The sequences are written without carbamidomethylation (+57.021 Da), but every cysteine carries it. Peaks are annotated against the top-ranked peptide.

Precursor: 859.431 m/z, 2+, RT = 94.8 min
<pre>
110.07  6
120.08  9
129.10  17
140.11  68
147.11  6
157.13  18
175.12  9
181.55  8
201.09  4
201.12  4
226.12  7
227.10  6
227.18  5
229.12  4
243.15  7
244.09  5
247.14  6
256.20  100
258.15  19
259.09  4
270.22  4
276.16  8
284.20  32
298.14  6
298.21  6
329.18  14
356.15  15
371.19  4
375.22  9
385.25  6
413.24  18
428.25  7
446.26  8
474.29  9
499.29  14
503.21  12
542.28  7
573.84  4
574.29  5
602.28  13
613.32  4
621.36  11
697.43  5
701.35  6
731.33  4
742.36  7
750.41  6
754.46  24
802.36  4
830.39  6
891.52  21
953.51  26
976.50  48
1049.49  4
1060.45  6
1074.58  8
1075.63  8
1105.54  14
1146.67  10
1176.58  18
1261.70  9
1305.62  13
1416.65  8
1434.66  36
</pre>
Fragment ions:
- y1, 147.11
- y2, 276.16
- y3, 375.22
- y4, 474.29
- y5, 621.36
- y6, 750.41
- y8, 976.50
- y9, 1105.54
- y10, 1176.58
- y11, 1305.62
- y12, 1434.66
- b2, 284.20
- b3, 413.24
- b4, 542.28
- b5, 613.32
- b6, 742.36
- y1-H2O, 129.10
- y2-H2O, 258.15
- y12-H2O, 1416.65
- a1, 157.13
- a2, 256.20
- internal EA, 201.09
- internal VE-CO, 201.12
- internal EP, 227.10
- internal VE, 229.12
- internal FV, 247.14
- internal EE, 259.09
- internal AEP, 298.14
- internal EPE, 356.15
- internal PEEF, 503.21
- internal PEEFV, 602.28
- internal PEEFVV, 701.35
- imm. F, 120.08
Proposed sequence: K[Propionyl]VEEAEPEEFVVEK (good, 90%)
Mods: propionylation on K1; Theoretical neutral mass: 1716.8458 Da; Cleavages seen: 11 of 13; Source protein: Chromobox protein homolog 3 (CBX3, Q13185); Taxon: Homo sapiens; Measured neutral mass: 1716.847 Da; Residues the ladder does not order: K1-V2, P7-E8

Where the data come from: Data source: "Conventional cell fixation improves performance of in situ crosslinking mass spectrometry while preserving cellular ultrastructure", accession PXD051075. Species listed for the study: Escherichia coli and Homo sapiens. Recorded for this sample: strain: A549; material: cells; treatment: no fixation; dose: 1 mM labeling reagent; time: 30 min labeling; medium: Ham's F-12K with 10% FBS. Digestion protease: trypsin. The spectra come from Orbitrap Eclipse, and fragmentation was by HCD.